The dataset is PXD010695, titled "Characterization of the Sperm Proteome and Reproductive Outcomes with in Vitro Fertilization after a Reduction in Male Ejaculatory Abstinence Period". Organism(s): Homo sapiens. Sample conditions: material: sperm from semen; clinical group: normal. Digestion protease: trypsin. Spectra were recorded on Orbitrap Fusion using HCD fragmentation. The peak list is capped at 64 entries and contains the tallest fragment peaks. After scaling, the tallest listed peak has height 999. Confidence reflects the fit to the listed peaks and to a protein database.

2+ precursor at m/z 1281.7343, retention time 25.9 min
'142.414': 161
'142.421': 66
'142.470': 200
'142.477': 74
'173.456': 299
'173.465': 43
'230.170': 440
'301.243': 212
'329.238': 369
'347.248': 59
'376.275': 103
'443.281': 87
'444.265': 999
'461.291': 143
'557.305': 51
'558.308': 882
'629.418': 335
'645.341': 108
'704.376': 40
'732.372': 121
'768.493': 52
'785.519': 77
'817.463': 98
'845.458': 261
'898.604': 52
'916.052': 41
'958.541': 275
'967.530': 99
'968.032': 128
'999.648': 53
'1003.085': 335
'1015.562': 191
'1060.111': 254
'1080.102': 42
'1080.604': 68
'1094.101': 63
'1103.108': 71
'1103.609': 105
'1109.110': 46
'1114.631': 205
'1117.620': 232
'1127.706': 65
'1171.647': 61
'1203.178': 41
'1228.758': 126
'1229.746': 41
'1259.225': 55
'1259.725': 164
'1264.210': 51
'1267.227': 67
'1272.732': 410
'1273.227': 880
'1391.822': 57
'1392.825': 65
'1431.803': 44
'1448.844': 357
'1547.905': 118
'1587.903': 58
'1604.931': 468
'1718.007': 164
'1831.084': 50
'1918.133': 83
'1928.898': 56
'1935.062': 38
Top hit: [TMT6plex]-VN[Deamidated]NSSLIGVGYTQTLRPGVK[TMT6plex] (0.55); or [TMT6plex]-VNN[Deamidated]SSLIGVGYTQTLRPGVK[TMT6plex] (0.45)
Positional isomers that this scan does not fully resolve.
Ions assigned for the first candidate: [(376.275, "y_1"), (629.418, "y_4"), (785.519, "y_5"), (898.604, "y_6"), (999.648, "y_7"), (1127.706, "y_8"), (1228.758, "y_9"), (1391.822, "y_10"), (1448.844, "y_11"), (1547.905, "y_12"), (1604.931, "y_13"), (1718.007, "y_14"), (1831.084, "y_15"), (916.052, "y_15²⁺"), (1918.133, "y_16"), (1003.085, "y_17²⁺"), (1060.111, "y_18²⁺"), (1117.620, "y_19²⁺"), (329.238, "b_1"), (444.265, "b_2"), (558.308, "b_3"), (645.341, "b_4"), (732.372, "b_5"), (845.458, "b_6"), (958.541, "b_7"), (1015.562, "b_8"), (1114.631, "b_9"), (1171.647, "b_10"), (967.530, "b_16²⁺"), (1094.101, "b_19²⁺"), (768.493, "y_5-NH3"), (1431.803, "y_11-NH3"), (1587.903, "y_13-NH3"), (1109.110, "y_19-NH3²⁺"), (301.243, "a_1"), (704.376, "a_5"), (817.463, "a_6"), (1272.732, "precursor-H2O²⁺"), (1273.227, "precursor-NH3²⁺"), (230.170, "whole tag"), (968.032, "b_16²⁺+i"), (1392.825, "y_10+i")]